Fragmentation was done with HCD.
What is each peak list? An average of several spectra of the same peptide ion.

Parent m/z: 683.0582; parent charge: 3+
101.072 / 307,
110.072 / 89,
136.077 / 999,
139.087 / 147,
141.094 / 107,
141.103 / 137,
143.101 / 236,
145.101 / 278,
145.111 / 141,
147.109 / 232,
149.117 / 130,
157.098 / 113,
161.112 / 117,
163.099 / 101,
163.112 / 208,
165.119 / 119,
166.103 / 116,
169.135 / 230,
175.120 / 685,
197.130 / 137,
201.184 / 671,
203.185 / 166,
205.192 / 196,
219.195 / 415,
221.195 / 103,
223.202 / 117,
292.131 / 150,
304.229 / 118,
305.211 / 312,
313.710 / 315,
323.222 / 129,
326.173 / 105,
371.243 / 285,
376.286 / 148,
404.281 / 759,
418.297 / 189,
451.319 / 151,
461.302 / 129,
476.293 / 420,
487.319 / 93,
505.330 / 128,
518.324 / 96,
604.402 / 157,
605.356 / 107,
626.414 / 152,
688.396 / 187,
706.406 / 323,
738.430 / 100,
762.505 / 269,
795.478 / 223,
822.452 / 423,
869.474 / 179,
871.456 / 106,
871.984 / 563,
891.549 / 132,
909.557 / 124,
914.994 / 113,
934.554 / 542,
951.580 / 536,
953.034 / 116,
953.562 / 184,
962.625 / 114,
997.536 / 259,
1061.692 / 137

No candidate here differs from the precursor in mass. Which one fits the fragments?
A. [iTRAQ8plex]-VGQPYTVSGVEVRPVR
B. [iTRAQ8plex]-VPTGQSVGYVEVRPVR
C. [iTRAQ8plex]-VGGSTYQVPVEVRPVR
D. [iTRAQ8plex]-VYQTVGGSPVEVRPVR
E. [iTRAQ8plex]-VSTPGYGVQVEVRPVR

It's C: [iTRAQ8plex]-VGGSTYQVPVEVRPVR. Matches (b and y ions) = 7 for A, 6 for B, 14 for C, 8 for D and 6 for E.

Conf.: 99%
Labelled peaks:
101.072	imm Q
136.077	imm Y
169.135	int(VP-28)
175.120	y1
197.130	int(VP)
292.131	int(YQ)
305.211	cleaved tag
313.710	y5^2
326.173	int(PVE)
371.243	y3
376.286	a1
404.281	b1
461.302	b2
476.293	y8^2
518.324	b3
605.356	b4
626.414	y5
688.396	b5-18
706.406	b5
738.430	y6-17
822.452	y15^2
869.474	b6
934.554	y8-17
951.580	y8
997.536	b7